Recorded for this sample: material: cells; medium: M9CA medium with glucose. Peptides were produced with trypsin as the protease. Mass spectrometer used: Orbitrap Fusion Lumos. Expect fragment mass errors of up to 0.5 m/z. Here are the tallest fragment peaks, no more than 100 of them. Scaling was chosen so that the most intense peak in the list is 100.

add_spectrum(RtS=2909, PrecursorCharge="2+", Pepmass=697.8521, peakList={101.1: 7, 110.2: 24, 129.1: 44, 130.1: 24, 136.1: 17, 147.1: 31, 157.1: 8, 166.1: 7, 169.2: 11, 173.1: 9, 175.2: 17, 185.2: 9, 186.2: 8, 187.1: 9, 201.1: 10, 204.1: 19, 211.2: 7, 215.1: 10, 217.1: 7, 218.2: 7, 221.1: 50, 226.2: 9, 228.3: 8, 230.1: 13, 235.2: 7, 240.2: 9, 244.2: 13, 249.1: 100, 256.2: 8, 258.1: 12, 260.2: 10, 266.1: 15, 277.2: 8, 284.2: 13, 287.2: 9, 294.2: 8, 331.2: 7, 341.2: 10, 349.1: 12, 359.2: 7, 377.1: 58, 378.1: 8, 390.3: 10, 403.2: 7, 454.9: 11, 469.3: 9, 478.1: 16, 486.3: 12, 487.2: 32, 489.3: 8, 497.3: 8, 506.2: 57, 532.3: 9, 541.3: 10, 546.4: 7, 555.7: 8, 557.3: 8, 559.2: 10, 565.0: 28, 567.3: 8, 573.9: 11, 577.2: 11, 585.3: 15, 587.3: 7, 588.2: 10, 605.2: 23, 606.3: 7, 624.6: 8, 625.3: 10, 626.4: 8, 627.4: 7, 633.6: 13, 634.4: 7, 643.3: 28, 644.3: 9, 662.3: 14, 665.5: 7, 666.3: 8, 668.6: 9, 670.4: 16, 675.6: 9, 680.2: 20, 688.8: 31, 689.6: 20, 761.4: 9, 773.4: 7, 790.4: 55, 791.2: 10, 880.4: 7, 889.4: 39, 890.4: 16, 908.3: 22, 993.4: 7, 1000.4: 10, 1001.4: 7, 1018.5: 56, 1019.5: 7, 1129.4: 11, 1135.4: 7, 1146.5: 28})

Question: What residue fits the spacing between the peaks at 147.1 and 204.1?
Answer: Delta = 57.0; match: glycine (G) (residue mass 57.0).

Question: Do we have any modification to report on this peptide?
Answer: Yes. To be listed: cyclisation to pyroglutamate on the N-terminus.

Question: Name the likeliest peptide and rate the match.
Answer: [-17.0265]-QHQEVFRPWGK
Confidence: 99%
Not ruled out: -

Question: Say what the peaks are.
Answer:
y1: 147.1
y2: 204.1
y3: 390.3
y4: 487.2
y5: 643.3
y6: 790.4
y7: 889.4
y8: 1018.5
y9: 1146.5
y9^2: 573.9
b2: 249.1
b3: 377.1
b4: 506.2
b5: 605.2
b7: 908.3
y1-H2O: 129.1
y4-H2O: 469.3
y6-NH3: 773.4
b3-H2O: 359.2
b5-H2O: 587.3
b5-NH3: 588.2
a2: 221.1
a3: 349.1
a4: 478.1
a7: 880.4
precursor-H2O^2: 688.8
b3 13C: 378.1
b5 13C: 606.3
y5 13C: 644.3
y6 13C: 791.2
y8 13C: 1019.5

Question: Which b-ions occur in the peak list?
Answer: b2, b3, b4, b5 and b7.